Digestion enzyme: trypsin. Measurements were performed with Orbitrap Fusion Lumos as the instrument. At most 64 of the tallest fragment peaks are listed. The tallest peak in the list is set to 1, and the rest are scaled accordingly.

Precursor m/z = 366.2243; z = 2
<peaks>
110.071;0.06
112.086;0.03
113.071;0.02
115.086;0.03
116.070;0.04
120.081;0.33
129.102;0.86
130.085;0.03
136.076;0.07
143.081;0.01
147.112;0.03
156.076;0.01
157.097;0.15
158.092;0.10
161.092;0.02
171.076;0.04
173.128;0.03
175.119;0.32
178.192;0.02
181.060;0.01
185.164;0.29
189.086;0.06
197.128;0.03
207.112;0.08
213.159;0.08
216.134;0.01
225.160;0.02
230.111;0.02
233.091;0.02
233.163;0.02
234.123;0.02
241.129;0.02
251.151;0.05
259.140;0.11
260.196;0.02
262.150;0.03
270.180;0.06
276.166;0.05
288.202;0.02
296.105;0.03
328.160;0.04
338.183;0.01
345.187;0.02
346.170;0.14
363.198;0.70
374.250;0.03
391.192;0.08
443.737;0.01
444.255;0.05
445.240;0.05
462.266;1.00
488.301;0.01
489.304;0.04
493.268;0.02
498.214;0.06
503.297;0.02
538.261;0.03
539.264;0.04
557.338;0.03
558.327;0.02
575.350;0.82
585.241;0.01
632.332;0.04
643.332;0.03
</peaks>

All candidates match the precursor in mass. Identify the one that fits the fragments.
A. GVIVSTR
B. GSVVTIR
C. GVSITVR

GVIVSTR, candidate A.

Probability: 95%
Peak identities:
y1 175.12
y2 276.17
y3 363.20
y4 462.27
y5 575.35
b2 157.10
b3 270.18
y1-NH3 158.09
y2-NH3 259.14
y3-H2O 345.19
y3-NH3 346.17
y4-H2O 444.26
y4-NH3 445.24
y5-NH3 558.33
a2 129.10
internal ST-CO 161.09
internal ST-H2O 171.08
internal VI-CO 185.16
internal ST 189.09
internal VI 213.16
imm R-NH3 112.09